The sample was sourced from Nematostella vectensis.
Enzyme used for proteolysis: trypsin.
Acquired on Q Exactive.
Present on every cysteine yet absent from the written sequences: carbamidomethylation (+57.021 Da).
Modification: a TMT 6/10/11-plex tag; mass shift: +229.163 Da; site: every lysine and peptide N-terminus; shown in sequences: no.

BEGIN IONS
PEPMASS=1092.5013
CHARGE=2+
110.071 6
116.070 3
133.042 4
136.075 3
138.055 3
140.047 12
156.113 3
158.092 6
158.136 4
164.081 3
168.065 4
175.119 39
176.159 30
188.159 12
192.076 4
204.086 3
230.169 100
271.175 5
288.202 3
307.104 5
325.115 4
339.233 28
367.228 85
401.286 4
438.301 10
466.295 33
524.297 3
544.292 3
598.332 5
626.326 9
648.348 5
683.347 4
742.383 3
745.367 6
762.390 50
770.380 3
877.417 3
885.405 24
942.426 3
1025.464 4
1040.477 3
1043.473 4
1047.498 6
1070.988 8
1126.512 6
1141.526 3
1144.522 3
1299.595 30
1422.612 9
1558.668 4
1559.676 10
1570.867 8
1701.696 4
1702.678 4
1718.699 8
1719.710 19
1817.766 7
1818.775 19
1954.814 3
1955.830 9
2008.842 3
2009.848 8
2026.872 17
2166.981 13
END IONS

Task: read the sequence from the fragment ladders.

At charge 2+, a precursor m/z of 1092.5013 gives a neutral mass of 2182.988 Da.

Reading the y ions from the C-terminus, with water plus a proton (19.018) as the start:
y1 175.119: +156.101 = R
y2 288.202: +113.083 = L/I
y3 401.286: +113.084 = L/I
y5 648.348: +247.062 = perhaps C(+57.02) + S (order unknown)
y6 762.390: +114.042 = N
y7 877.417: +115.027 = D
y8 1040.477: +163.060 = Y
y9 1141.526: +101.049 = T
y11 1299.595: +158.069 = perhaps A + S, or G + T (order unknown)
y? 1558.668: +259.073 = a gap (residues unknown)
y? 1718.699: +160.031 = C(+57.02)
y? 1817.766: +99.067 = V
Spacing between the final y ion and MH+: 366.23 = H with the terminal +229.16

Starting from a proton (1.007), the b series reads from the N-terminus:
b1 367.228: +366.221 = H with the terminal +229.16
b2 466.295: +99.067 = V
b3 626.326: +160.031 = C(+57.02)
b4 683.347: +57.021 = G
b5 770.380: +87.033 = S
b6 885.405: +115.025 = D
b7 942.426: +57.021 = G
b8 1043.473: +101.047 = T
b9 1144.522: +101.049 = T
b11 1422.612: +278.090 = perhaps D + Y, or F + M, or M + M(+15.99) (order unknown)

That gives HVCGSDGTTYDN(247.062 Da)LLR; these steps do not settle the rest. Each L may be isoleucine.

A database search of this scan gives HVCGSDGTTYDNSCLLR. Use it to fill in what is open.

- SC[Carbamidomethyl]: calculated 247.063, observed 247.062
The peptide's calculated mass is 2182.994 Da.

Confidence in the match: 99%
Assigned peaks: 110.071 (H immonium); 133.042 (C(cam) immonium); 136.075 (Y immonium); 158.092 (y1-NH3); 175.119 (y1); 230.169 (cleaved tag); 271.175 (y2-NH3); 288.202 (y2); 339.233 (a1); 367.228 (b1); 401.286 (y3); 438.301 (a2); 466.295 (b2); 544.292 (y4-NH3); 598.332 (a3); 626.326 (b3); 648.348 (y5); 683.347 (b4); 742.383 (a5); 745.367 (y6-NH3); 762.390 (y6); 770.380 (b5); 877.417 (y7); 885.405 (b6); 942.426 (b7); 1025.464 (b8-H2O); 1040.477 (y8); 1043.473 (b8); 1126.512 (b9-H2O); 1141.526 (y9); 1144.522 (b9); 1299.595 (y11); 1422.612 (b11); 1558.668 (y14); 1718.699 (y15); 1817.766 (y16)